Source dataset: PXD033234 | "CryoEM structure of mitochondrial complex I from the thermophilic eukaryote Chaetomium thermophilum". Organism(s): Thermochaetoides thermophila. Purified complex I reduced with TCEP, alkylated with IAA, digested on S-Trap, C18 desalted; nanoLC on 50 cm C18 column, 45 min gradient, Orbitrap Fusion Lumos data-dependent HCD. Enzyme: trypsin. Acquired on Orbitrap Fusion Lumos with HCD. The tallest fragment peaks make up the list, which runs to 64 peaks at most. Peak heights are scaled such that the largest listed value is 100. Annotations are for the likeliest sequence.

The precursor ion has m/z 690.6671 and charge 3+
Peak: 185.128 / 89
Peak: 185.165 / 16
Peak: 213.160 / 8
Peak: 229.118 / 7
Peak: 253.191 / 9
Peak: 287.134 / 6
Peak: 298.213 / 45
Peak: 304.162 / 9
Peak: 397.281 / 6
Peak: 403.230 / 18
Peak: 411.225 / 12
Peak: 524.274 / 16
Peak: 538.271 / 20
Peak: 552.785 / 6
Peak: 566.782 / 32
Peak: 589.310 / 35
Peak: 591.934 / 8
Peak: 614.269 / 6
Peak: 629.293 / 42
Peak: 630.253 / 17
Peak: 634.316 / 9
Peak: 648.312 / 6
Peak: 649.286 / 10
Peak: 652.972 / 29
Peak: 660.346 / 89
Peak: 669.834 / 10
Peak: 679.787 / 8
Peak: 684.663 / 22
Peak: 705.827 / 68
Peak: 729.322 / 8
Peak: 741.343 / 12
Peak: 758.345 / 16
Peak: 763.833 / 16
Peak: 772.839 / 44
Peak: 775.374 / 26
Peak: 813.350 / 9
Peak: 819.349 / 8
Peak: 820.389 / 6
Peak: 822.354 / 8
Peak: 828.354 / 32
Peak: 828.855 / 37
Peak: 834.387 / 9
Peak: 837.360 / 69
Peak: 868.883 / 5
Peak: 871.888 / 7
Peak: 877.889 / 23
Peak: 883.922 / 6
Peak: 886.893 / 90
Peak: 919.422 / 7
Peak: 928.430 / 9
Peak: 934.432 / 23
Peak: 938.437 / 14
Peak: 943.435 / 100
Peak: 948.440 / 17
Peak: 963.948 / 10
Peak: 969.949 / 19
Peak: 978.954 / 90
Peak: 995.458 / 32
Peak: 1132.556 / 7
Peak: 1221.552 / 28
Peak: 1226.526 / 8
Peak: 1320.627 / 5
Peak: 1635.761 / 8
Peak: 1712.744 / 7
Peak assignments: no ion series assigned
Top hit: none found
Neutral mass: 2068.979 Da